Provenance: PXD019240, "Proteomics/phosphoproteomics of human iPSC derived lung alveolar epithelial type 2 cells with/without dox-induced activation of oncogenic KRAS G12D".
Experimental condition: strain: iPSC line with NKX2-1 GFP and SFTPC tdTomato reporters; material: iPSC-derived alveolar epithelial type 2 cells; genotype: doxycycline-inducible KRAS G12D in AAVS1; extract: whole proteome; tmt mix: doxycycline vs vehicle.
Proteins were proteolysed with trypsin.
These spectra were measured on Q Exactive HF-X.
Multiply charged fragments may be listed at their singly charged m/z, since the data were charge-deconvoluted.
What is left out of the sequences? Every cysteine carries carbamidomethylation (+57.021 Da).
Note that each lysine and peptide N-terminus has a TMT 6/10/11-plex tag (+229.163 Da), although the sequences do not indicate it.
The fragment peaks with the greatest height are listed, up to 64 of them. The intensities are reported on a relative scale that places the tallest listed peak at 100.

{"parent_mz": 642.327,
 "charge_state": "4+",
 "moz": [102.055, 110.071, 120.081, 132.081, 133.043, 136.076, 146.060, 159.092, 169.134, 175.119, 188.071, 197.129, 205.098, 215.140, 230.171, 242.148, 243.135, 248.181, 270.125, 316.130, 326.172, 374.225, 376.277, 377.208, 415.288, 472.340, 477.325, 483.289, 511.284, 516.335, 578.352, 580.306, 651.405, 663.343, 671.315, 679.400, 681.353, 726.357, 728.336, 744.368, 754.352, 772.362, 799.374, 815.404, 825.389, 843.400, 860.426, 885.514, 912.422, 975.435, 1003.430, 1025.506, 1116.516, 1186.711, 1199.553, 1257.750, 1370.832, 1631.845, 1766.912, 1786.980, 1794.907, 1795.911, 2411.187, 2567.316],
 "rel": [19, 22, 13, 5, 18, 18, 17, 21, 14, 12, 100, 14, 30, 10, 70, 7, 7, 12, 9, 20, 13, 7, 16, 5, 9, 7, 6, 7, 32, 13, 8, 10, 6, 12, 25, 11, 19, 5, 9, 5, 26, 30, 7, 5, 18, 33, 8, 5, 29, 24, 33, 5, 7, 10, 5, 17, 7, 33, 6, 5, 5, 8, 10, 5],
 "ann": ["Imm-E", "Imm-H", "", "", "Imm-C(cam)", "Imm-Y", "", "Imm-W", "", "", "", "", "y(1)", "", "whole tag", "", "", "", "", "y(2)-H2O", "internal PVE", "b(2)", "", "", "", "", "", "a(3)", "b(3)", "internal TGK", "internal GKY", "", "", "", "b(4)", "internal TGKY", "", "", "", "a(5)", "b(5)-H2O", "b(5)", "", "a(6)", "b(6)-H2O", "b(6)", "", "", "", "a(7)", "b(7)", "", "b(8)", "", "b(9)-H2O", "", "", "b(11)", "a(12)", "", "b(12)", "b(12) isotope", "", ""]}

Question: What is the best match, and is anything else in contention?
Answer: SGHCTACLTGKYPVELEW [confident]

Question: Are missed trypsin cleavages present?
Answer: No cut occurred after K11, so the count is 1.

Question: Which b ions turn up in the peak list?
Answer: b2, b3, b4, b5, b6, b7, b8, b11 and b12.